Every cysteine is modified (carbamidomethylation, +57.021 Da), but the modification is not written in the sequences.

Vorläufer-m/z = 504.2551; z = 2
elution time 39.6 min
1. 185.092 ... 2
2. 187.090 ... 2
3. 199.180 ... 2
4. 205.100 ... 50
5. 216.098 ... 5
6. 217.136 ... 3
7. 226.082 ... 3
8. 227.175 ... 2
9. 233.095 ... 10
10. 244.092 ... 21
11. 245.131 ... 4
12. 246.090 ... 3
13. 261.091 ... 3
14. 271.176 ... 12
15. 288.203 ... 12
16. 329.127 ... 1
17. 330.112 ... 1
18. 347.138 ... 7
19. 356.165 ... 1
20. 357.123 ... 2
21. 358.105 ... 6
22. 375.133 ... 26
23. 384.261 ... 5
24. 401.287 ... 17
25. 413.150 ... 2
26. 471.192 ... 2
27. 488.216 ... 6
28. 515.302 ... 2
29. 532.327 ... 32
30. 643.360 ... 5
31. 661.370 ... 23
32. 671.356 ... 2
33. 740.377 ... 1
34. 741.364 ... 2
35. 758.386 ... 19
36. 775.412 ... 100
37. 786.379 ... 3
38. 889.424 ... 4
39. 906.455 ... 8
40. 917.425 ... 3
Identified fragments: 288.203 -> y2 +IR | 401.287 -> y3 +I | 532.327 -> y4 +M | 661.370 -> y5 +E | 775.412 -> y6 +N | 906.455 -> y7 +M | 233.095 -> b2 +TM | 347.138 -> b3 +N | 271.176 -> y2-NH3 | 384.261 -> y3-NH3 | 515.302 -> y4-NH3 | 643.360 -> y5-H2O | 758.386 -> y6-NH3 | 889.424 -> y7-NH3 | 329.127 -> b3-H2O | 330.112 -> b3-NH3 | 205.100 -> a2 | 199.180 -> internal II-CO | 216.098 -> internal NE-CO | 217.136 -> internal MI-CO | 226.082 -> internal NE-H2O | 227.175 -> internal II | 244.092 -> internal NE | 245.131 -> internal MI | 246.090 -> internal MN | 261.091 -> internal EM | 357.123 -> internal MNE-H2O | 375.133 -> internal MNE | 488.216 -> internal NEMI
Candidate peptides:
1. TMNEMIIR (prob. 99%)
Modified residues: none | Elemental formula: C41H74N12O13S2 | Theoretical neutral mass: 1006.4940 Da | Intensity explained: 94% | Taxon: Leishmania mexicana | Precursor neutral mass: 1006.496 Da | Order not fixed by the main ion series: I7-R8

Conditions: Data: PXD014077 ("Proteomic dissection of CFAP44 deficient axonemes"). This sample is of Leishmania mexicana MHOM/GT/2001/U1103 origin. Recorded for this sample: strain: MHOM/GT/2001/U1103 Cas9 T7; material: flagellar skeletons (axonemes) of promastigotes; genotype: parental (Cas9 T7); extract: detergent- and salt-insoluble flagellar skeleton fraction. The protease here was trypsin. Acquisition details: instrument Q Exactive, fragmentation HCD.